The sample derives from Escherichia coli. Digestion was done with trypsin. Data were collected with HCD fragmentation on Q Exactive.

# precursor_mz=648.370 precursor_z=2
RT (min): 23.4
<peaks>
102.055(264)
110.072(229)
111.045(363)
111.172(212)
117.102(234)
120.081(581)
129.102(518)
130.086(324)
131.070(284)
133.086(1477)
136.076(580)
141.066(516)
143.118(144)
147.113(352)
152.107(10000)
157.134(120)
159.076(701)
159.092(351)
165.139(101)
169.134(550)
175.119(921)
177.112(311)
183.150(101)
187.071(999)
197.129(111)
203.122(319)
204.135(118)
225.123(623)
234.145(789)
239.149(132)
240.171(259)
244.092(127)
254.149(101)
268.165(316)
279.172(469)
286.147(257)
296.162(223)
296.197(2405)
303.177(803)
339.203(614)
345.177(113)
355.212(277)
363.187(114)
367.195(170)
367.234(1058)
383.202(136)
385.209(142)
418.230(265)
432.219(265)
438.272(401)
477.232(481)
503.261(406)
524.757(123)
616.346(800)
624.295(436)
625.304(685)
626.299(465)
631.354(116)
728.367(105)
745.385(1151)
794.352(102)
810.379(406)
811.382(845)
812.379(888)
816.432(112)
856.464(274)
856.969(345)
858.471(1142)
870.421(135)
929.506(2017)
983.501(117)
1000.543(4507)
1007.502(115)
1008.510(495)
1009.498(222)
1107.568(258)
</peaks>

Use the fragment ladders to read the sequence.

The 2+ precursor ion, m/z 648.370, has neutral mass 1294.725 Da.

y-ion series, C-terminus onward, starting at 19.018 (water plus a proton):
y1 175.119: +156.101 = R
y2 303.177: +128.058 = Q
y3 432.219: +129.042 = E
y4 503.261: +71.042 = A
y5 616.346: +113.085 = L/I
y6 745.385: +129.039 = E
y7 858.471: +113.086 = L/I
y8 929.506: +71.035 = A
y9 1000.543: +71.037 = A
Last y ion to whole peptide (MH+): 295.19 = residues left unassigned

The b series is read from the N-terminus and starts from a proton (1.007):
b ion 296.197: +295.190 = residues left unassigned
b ion 367.234: +71.037 = A
b ion 438.272: +71.038 = A

Partial sequence: [295.190 Da]AALELAEQR. Each L may be isoleucine.

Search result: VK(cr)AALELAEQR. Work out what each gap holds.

VK(cr) weighs 295.190, for the gap of 295.190.
The whole peptide comes to 1294.725 Da, against 1294.725 measured.

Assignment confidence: 99%
Ion assignments: 175.119 y1 | 303.177 y2 | 432.219 y3 | 503.261 y4 | 616.346 y5 | 745.385 y6 | 858.471 y7 | 929.506 y8 | 1000.543 y9 | 296.197 b2 | 367.234 b3 | 438.272 b4 | 279.172 b2-NH3 | 339.203 int(K(cr)AA) | 385.209 int(AALE) | 102.055 immonium E